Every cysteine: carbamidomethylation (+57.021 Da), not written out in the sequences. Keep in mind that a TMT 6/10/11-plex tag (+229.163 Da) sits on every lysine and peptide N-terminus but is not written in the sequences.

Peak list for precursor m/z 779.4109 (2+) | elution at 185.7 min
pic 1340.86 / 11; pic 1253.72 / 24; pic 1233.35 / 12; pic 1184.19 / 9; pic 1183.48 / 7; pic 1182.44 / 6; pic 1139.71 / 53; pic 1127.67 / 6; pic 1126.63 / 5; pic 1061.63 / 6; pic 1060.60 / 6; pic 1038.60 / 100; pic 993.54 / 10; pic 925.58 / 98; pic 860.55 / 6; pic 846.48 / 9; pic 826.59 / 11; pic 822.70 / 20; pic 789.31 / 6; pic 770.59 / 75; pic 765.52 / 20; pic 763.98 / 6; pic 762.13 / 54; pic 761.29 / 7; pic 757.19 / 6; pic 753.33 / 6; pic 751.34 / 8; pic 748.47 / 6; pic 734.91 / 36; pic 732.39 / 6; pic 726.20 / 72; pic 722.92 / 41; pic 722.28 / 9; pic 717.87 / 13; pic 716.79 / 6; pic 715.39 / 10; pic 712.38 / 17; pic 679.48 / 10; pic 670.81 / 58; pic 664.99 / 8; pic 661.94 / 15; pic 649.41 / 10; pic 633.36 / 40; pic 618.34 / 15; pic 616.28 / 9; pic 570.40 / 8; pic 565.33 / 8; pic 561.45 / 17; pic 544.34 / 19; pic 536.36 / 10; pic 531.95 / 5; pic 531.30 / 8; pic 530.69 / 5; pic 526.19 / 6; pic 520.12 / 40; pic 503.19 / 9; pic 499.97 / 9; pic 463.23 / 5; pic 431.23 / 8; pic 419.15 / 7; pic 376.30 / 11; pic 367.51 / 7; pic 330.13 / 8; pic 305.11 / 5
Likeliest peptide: STFFNVLTNSQA
Confidence: 0.99
Also possible: none
Mods: only the fixed ones
Calculated mass: 1556.8038 Da
Intensity explained: 47%
Cleavages seen: 8 of 11
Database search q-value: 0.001
Organism: Homo sapiens
Cleavage: one end was not made by the enzyme
Ions assigned: 305.11 [y3] | 419.15 [y4] | 520.12 [y5] | 633.36 [y6] | 732.39 [y7] | 846.48 [y8] | 993.54 [y9] | 565.33 [b3] | 712.38 [b4] | 826.59 [b5] | 925.58 [b6] | 1038.60 [b7] | 1139.71 [b8] | 1253.72 [b9] | 1340.86 [b10] | 503.19 [y5-NH3] | 616.28 [y6-NH3] | 715.39 [y7-NH3] | 770.59 [parent-H2O²⁺]

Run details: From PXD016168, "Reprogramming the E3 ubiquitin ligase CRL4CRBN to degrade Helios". Sampled organism(s): Homo sapiens. The digestion used trypsin. Precursors were fragmented using CID; instrument: Orbitrap Fusion Lumos. Fragment m/z values are accurate only to about 0.5.